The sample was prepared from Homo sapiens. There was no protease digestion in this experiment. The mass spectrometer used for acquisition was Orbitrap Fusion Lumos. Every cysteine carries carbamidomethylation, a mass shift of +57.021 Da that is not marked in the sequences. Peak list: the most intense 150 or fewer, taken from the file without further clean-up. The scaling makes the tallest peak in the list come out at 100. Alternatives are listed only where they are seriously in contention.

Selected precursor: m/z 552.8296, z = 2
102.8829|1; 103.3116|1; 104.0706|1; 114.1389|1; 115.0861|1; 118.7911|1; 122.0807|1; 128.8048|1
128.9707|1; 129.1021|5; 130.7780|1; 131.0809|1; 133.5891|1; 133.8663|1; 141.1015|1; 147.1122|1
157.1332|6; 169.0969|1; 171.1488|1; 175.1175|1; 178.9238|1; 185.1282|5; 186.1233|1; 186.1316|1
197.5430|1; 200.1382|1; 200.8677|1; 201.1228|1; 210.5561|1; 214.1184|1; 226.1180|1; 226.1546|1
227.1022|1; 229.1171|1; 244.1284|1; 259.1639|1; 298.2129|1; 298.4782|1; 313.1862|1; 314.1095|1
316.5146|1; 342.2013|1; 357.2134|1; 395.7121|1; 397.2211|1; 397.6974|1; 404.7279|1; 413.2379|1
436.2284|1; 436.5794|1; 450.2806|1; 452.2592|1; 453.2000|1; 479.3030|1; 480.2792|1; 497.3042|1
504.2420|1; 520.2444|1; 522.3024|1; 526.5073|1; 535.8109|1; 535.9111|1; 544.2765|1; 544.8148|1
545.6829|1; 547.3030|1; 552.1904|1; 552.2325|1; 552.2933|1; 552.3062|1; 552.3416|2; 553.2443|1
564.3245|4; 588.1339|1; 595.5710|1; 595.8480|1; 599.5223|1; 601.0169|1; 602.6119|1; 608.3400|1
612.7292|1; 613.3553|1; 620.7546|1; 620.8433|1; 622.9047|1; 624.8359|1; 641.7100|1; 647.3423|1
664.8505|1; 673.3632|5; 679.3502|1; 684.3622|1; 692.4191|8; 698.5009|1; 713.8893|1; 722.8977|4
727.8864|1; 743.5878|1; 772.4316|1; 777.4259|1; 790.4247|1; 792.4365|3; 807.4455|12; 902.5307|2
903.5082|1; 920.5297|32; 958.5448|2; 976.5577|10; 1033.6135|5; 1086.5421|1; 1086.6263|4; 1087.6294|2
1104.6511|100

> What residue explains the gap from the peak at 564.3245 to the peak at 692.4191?
Subtraction gives 128.0946, which matches the residue mass of lysine (K) (128.0950).

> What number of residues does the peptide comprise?
Peptide length = 9 residues.

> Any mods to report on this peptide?
None.

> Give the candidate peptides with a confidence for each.
AILDKNFRK
P(correct): 0.99

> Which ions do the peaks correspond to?
129.1021 → y1-H2O
147.1122 → y1
157.1332 → a2
185.1282 → b2
186.1316 → b2 isotope
298.2129 → b3
342.2013 → internal-ILD
357.2134 → internal-LDK
395.7121 → y6-NH3++
413.2379 → b4
450.2806 → y3
452.2592 → y7-NH3++
547.3030 → y4-NH3
564.3245 → y4
692.4191 → y5
790.4247 → y6-NH3
807.4455 → y6
903.5082 → y7-NH3
920.5297 → y7
958.5448 → b8
1033.6135 → y8
1104.6511 → parent

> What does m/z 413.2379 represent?
m/z 413.2379 is assigned as b4, that is, the first 4 residues (AILD), charge 1+.

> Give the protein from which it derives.
General transcription factor 3C polypeptide 3 (GTF3C3, Q9Y5Q9), residues 676 to 684.

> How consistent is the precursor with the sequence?
The error is -0.4 ppm, given a calculated m/z of 552.8298.